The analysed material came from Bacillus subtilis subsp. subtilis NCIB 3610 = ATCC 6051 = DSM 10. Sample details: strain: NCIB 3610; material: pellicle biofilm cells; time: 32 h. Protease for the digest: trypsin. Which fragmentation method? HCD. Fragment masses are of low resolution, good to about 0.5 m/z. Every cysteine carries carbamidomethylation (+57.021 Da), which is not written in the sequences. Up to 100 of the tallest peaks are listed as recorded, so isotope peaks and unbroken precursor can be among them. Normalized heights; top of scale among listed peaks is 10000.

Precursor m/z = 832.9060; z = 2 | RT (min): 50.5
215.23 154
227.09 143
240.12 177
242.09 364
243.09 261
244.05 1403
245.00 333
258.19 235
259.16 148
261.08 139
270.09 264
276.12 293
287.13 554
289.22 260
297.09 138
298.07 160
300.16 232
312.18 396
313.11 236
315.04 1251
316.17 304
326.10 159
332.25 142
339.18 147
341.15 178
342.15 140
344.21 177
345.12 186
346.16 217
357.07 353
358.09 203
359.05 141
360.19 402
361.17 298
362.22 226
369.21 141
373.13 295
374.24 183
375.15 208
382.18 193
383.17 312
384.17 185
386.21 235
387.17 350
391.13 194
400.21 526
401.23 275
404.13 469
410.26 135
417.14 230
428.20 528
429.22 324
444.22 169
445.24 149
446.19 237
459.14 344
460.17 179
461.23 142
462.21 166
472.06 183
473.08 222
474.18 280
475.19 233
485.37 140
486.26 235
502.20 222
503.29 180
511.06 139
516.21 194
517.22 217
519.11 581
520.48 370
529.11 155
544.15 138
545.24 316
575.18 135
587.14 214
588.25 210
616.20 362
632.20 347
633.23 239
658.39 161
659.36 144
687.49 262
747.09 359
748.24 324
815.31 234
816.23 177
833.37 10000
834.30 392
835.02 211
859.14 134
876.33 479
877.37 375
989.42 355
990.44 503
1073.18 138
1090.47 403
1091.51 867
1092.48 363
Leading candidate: GADALFTLEDIDQEK, probability 99%
Modified residues: none
Molecular formula: C72H113N17O28
Theoretical neutral mass: 1663.7941 Da
Error: +2.0 ppm
Intensity explained: 18%
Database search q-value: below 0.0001
Protein match: Uncharacterized sugar kinase YdjE (ydjE, O34768)
Location: 110-124
Species: Bacillus subtilis
Interpreted peaks: 244.05 b3; 276.12 y2; 297.09 b4-H2O; 315.04 b4; 387.17 y3-NH3; 404.13 y3; 428.20 b5; 519.11 y4; 575.18 b6; 632.20 y5; 876.33 y7; 989.42 y8; 1090.47 y9